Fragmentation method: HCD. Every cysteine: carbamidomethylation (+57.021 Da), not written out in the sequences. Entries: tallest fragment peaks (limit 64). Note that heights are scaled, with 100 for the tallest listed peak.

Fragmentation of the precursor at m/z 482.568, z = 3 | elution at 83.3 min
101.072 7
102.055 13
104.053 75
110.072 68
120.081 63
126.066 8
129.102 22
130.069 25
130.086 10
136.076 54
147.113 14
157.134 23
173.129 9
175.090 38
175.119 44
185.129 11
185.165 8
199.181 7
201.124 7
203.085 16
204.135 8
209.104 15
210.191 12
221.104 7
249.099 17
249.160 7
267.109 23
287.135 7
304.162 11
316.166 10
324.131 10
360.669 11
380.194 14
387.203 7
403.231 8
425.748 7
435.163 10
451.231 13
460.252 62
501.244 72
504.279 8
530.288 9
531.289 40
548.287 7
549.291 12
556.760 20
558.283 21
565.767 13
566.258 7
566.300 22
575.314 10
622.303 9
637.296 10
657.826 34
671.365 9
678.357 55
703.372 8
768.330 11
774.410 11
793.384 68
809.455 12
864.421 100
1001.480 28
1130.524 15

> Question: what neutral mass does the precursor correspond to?
1444.682 Da. Working: subtract the proton mass 1.00728 from the m/z, then multiply by 3.

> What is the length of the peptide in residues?
Its length is 13 residues.

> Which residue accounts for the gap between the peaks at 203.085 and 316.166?
That is a gap of 113.081, so it matches leucine or isoleucine (L/I) (residue mass 113.084).

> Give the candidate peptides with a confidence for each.
* MAIEHADFAGVER (confidence 0.99)

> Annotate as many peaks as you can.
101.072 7 ?
102.055 13 imm E
104.053 75 imm M
110.072 68 imm H
120.081 63 imm F
126.066 8 ?
129.102 22 ?
130.069 25 ?
130.086 10 ?
136.076 54 ?
147.113 14 ?
157.134 23 AI-28 internal
173.129 9 ?
175.090 38 a2
175.119 44 y1
185.129 11 AI internal
185.165 8 ?
199.181 7 ?
201.124 7 ?
203.085 16 b2
204.135 8 ?
209.104 15 HA internal
210.191 12 ?
221.104 7 ?
249.099 17 EH-18 internal
249.160 7 ?
267.109 23 EH internal
287.135 7 y2-17
304.162 11 y2
316.166 10 b3
324.131 10 HAD internal
360.669 11 ?
380.194 14 IEH internal
387.203 7 ?
403.231 8 y3
425.748 7 ?
435.163 10 ?
451.231 13 AIEH internal
460.252 62 y4
501.244 72 y9^2+
504.279 8 ?
530.288 9 ?
531.289 40 y5
548.287 7 ?
549.291 12 ?
556.760 20 y10-18^2+
558.283 21 ?
565.767 13 y10^2+
566.258 7 ?
566.300 22 ?
575.314 10 ?
622.303 9 y11^2+
637.296 10 ?
657.826 34 y12^2+
671.365 9 ?
678.357 55 y6
703.372 8 ?
768.330 11 b7
774.410 11 ?
793.384 68 y7
809.455 12 ?
864.421 100 y8
1001.480 28 y9
1130.524 15 y10

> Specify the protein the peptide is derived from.
T-complex protein 1 subunit beta (CCT2, P78371), residues 310 to 322.